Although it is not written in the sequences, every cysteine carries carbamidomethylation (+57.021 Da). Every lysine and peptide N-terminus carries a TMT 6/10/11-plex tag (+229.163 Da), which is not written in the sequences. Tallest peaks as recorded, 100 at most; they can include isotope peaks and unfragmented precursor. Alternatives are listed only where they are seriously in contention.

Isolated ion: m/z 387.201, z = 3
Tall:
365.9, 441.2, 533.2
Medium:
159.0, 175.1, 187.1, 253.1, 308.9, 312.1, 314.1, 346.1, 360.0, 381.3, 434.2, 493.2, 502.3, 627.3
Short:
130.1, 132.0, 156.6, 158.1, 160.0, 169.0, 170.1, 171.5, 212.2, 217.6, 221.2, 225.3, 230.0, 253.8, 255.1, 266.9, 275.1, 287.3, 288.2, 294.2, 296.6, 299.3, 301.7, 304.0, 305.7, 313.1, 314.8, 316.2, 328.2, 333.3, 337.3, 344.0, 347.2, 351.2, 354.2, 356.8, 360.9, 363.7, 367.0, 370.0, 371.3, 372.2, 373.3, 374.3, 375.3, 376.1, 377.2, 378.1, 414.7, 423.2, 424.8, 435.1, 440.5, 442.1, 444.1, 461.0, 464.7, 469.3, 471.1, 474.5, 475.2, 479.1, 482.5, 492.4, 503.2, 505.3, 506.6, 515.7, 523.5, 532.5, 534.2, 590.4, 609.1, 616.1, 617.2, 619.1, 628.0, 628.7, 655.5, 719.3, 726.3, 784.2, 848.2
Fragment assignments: 175.1 y1, 312.1 y2, 156.6 y2(2+), 441.2 y3, 221.2 y3(2+), 627.3 y4, 314.1 y4(2+), 363.7 y5(2+), 434.2 b2, 533.2 b3, 719.3 b4, 360.0 b4(2+), 493.2 b6(2+), 423.2 y3-18, 505.3 a3, 381.3 precursor-18(3+), 159.0 imm(W), 435.1 b2 isotope, 442.1 y3 isotope, 534.2 b3 isotope
ID: GM[Oxidation]VWEHR (confident, 99%)
Modified residues: oxidation on M2
Elemental formula: C48[13C]4H79N14[15N]O13S
Calculated monoisotopic mass: 1158.5807 Da
Bonds covered: 5 of 6
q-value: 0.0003
Protein: Complement factor B (CFB, P00751)
Species: Homo sapiens
Neutral mass: 1158.581 Da
Residues whose order the peaks leave open: G1-M2

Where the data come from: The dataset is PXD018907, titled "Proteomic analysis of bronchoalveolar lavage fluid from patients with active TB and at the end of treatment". Organism(s): Homo sapiens. The sample: material: bronchoalveolar lavage fluid supernatant; mixed groups: active TB pretreatment and end of treatment in one TMT set; extract: albumin and IgG depleted, C18 StageTip fractionated peptides; fraction: fraction 3. Peptides were generated by digestion with trypsin. Note that the data were acquired on Orbitrap Fusion Lumos with CID fragmentation. Fragment tolerance: 0.5 m/z.